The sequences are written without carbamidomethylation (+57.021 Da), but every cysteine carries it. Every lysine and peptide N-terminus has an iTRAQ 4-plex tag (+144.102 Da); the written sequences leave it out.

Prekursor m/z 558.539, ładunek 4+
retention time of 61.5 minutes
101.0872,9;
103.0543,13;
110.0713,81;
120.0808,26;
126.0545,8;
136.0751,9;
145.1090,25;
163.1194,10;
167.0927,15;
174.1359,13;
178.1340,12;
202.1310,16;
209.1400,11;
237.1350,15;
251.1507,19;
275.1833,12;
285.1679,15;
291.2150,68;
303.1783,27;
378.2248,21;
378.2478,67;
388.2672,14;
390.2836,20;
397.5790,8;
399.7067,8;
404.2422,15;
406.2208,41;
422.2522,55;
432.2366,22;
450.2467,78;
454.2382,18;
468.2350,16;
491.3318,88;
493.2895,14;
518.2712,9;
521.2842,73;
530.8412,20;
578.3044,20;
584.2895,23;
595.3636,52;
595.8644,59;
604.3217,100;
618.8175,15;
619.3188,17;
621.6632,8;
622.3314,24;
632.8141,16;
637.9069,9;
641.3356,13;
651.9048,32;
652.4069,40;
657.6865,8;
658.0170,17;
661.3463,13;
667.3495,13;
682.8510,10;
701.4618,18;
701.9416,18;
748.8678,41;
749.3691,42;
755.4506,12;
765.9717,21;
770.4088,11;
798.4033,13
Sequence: GTFATLSELHCDKLHVD
Est. probability: 99%
Elemental formula: C92[13C]6H155N25[15N]2O30S
Calculated monoisotopic mass: 2230.1296 Da
Share of listed intensity explained: 43%
Bonds covered: 8 of 16
Source protein: Hemoglobin subunit beta (HBB, P68871)
Taxon: Homo sapiens
Cleavage: one end was not made by the enzyme
Residues the ladder does not order: S7-L9, H10-D12, K13-D17
Peak assignments: 604.3217 (b_5-H2O), 110.0713 (H immonium), 450.2467 (b_3), 521.2842 (b_4), 422.2522 (a_3), 749.3691 (y_11++ 13C), 748.8678 (y_11++), 303.1783 (b_2), 120.0808 (F immonium), 145.1090 (whole tag), 622.3314 (b_5), 584.2895 (y_8++), 432.2366 (b_3-H2O), 202.1310 (b_1), 285.1679 (b_2-H2O), 493.2895 (a_4), 661.3463 (internal-CDKL), 174.1359 (a_1), 275.1833 (a_2), 755.4506 (y_5)

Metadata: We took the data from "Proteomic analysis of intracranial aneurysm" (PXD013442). Species of origin: Homo sapiens. Conditions of this sample: material: brain vessel tissue; groups in itraq mix: control and three intracranial aneurysm subgroups (pooled). Digested with trypsin. Precursors were fragmented using HCD; instrument: LTQ Orbitrap.